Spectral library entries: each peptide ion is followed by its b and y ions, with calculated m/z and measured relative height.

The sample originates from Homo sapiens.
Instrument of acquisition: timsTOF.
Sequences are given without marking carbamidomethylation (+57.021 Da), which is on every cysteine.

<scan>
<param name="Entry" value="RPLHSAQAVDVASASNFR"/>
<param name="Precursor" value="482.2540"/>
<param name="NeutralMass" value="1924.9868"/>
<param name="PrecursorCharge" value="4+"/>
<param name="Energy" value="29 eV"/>
<mz>254.161 262.135 296.172 322.187 331.690 341.169 367.245 395.720 431.238 436.230 480.772 504.304 523.262 538.286 587.820 591.336 594.299 662.373 681.331 752.369 780.382 790.432 851.437 861.469 960.537 966.464 1075.564</mz>
<i>22 23 19 17 18 25 8 88 70 15 30 22 44 100 12 22 38 18 61 32 12 13 9 5 5 7 8</i>
<annotation>"b2" "y4++" "b5++" "y2" "b6++" "y6++" "b3" "b7++" "b8++" "y3" "b9++" "b4" "y4" "b10++" "b11++" "b5" "y5" "b6" "y6" "y7" "y15++" "b7" "y8" "b8" "b9" "y9" "b10"</annotation>
</scan>

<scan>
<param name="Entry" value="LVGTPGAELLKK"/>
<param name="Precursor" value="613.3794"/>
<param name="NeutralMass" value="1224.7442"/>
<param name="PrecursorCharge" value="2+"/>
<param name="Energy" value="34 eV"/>
<mz>270.181 275.208 371.229 388.292 501.376 596.340 630.419 701.456 758.477 838.467 855.530 951.551 956.578 1013.599 1112.667</mz>
<i>33 14 29 33 45 16 37 39 26 21 100 36 35 60 18</i>
<annotation>"b3" "y2" "b4" "y3" "y4" "b7" "y5" "y6" "y7" "b9" "y8" "b10" "y9" "y10" "y11"</annotation>
</scan>

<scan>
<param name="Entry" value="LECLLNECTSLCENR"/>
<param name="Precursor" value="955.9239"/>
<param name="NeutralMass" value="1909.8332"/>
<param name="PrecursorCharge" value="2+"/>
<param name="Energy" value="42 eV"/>
<mz>243.134 403.165 418.204 516.249 578.235 629.333 691.319 743.376 778.351 872.418 879.399 1039.430 1168.472 1282.515 1333.613 1395.599</mz>
<i>100 56 84 83 66 64 63 58 67 95 56 79 63 40 49 28</i>
<annotation>"b2" "b3" "y3" "b4" "y4" "b5" "y5" "b6" "y6" "b7" "y7" "y8" "y9" "y10" "b11" "y11"</annotation>
</scan>

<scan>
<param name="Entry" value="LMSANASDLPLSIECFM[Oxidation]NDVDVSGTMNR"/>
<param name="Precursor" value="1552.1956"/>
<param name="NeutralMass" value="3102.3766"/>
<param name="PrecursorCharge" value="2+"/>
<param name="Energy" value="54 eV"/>
<mz>588.281 665.304 675.313 790.340 879.399 903.424</mz>
<i>71 100 44 46 48 73</i>
<annotation>"b6" "y6" "b7" "b8" "y8" "b9"</annotation>
</scan>

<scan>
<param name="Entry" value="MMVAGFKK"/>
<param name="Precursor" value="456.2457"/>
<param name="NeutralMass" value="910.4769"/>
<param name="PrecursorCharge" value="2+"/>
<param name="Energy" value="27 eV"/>
<mz>263.088 275.208 362.157 422.276 433.194 479.298 490.215 550.335 637.284 649.403 765.379 780.444</mz>
<i>6 9 13 13 3 11 4 64 7 100 4 39</i>
<annotation>"b2" "y2" "b3" "y3" "b4" "y4" "b5" "y5" "b6" "y6" "b7" "y7"</annotation>
</scan>

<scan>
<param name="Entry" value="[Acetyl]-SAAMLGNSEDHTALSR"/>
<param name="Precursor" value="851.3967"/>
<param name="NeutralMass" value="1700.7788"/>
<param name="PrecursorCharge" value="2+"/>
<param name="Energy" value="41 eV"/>
<mz>262.151 272.124 375.235 403.165 446.272 516.249 573.270 684.379 774.345 799.406 928.448 1015.480 1018.415 1129.523 1155.474 1186.545 1299.629 1327.558 1501.706 1527.674</mz>
<i>32 100 84 65 55 72 48 74 53 74 38 46 23 75 45 50 32 61 29 29</i>
<annotation>"y2" "b3" "y3" "b4" "y4" "b5" "b6" "y6" "b8" "y7" "y8" "y9" "b10" "y10" "b11" "y11" "y12" "b13" "y14" "b15"</annotation>
</scan>

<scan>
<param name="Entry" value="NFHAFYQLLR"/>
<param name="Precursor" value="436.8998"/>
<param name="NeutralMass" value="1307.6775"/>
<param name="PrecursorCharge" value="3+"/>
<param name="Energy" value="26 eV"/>
<mz>288.203 399.178 401.287 470.215 524.290 529.346 617.283 692.409 780.346 839.477 908.405 910.515</mz>
<i>36 54 82 100 41 68 57 48 44 43 38 29</i>
<annotation>"y2" "b3" "y3" "b4" "y8++" "y4" "b5" "y5" "b6" "y6" "b7" "y7"</annotation>
</scan>

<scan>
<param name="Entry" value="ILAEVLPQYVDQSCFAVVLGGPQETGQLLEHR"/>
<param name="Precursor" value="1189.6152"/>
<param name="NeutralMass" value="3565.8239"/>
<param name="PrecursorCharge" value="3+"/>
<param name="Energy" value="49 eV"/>
<mz>427.255 441.220 526.324 639.408 654.339 711.360 767.902 852.469 864.519 1027.582 1082.559 1221.098 1270.632 1421.713 1464.719 1521.261</mz>
<i>41 44 100 48 94 50 33 53 29 27 28 57 46 51 84 57</i>
<annotation>"b4" "y3" "b5" "b6" "y11++" "y13++" "y14++" "y7" "b8" "b9" "y9" "y22++" "y23++" "y13" "y26++" "y27++"</annotation>
</scan>

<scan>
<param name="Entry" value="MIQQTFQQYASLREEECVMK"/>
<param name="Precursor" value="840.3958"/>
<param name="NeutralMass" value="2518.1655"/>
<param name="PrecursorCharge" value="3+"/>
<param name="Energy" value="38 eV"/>
<mz>373.190 501.249 537.252 540.744 602.297 640.802 666.295 676.321 749.365 757.853 821.882 877.424 885.911 959.445 1005.482 1009.969 1073.998 1080.481 1138.028 1194.570 1351.634</mz>
<i>60 21 41 52 34 41 16 70 28 67 51 66 45 25 35 26 100 35 97 70 29</i>
<annotation>"b3" "b4" "y4" "y8++" "b5" "y10++" "y5" "y11++" "b6" "y12++" "y13++" "b7" "y14++" "y15++" "b8" "y16++" "y17++" "y8" "y18++" "y19++" "y11"</annotation>
</scan>

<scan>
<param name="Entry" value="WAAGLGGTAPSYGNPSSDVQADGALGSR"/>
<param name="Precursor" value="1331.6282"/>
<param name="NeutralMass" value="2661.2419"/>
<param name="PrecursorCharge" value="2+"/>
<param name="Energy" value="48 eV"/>
<mz>499.266 785.394 973.506 1359.650 1530.714</mz>
<i>100 86 99 79 77</i>
<annotation>"b5" "b9" "y10" "y14" "y16"</annotation>
</scan>

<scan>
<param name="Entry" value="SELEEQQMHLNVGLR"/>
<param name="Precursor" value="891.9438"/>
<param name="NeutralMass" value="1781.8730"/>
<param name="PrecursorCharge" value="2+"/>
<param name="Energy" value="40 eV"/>
<mz>345.224 459.209 558.336 588.251 671.420 808.479 939.519 1067.578 1112.468 1225.552</mz>
<i>87 61 97 64 94 93 76 63 84 100</i>
<annotation>"y3" "b4" "y5" "b5" "y6" "y7" "y8" "y9" "b9" "b10"</annotation>
</scan>

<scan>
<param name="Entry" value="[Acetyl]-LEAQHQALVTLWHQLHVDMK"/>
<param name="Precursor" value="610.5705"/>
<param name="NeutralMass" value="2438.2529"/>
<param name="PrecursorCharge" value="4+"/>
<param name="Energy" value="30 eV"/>
<mz>278.153 285.145 375.182 410.701 467.243 484.240 492.249 567.301 597.298 621.299 629.308 704.364 716.883 742.392 749.358 753.898 810.440 820.395 845.958 870.450 905.984 909.988 933.479 1042.547 1246.679 1432.758</mz>
<i>79 42 92 67 100 29 31 87 25 37 41 74 72 43 57 60 24 31 44 20 63 70 37 30 34 25</i>
<annotation>"y2" "b2" "b6++" "b7++" "b8++" "b4" "y4" "b10++" "y9++" "b5" "y5" "y11++" "b12++" "y6" "b6" "y12++" "y13++" "b7" "y14++" "y7" "b15++" "y15++" "b8" "y17++" "b11" "b12"</annotation>
</scan>

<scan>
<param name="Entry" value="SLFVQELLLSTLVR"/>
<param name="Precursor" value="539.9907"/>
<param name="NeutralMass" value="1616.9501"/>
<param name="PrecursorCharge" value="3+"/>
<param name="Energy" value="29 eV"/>
<mz>244.663 274.187 348.192 387.271 447.260 488.319 575.319 575.351 688.435 704.361 801.519 817.445 914.603 930.529 1043.646</mz>
<i>68 39 45 29 43 100 38 75 64 27 24 19 17 26 23</i>
<annotation>"y4++" "y2" "b3" "y3" "b4" "y4" "b5" "y5" "y6" "b6" "y7" "b7" "y8" "b8" "y9"</annotation>
</scan>

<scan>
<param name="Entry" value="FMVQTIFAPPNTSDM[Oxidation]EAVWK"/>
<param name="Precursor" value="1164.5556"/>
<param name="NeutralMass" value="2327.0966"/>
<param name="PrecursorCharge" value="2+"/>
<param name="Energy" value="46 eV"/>
<mz>279.116 333.192 378.185 432.261 503.298 506.243 607.291 720.375 779.376 867.443 938.480 981.435 1035.533 1293.578 1347.677 1390.631 1461.668 1608.736</mz>
<i>70 100 89 78 55 67 90 33 27 46 63 32 40 35 47 51 30 26</i>
<annotation>"b2" "y2" "b3" "y3" "y4" "b4" "b5" "b6" "y6" "b7" "b8" "y8" "b9" "y11" "b12" "y12" "y13" "y14"</annotation>
</scan>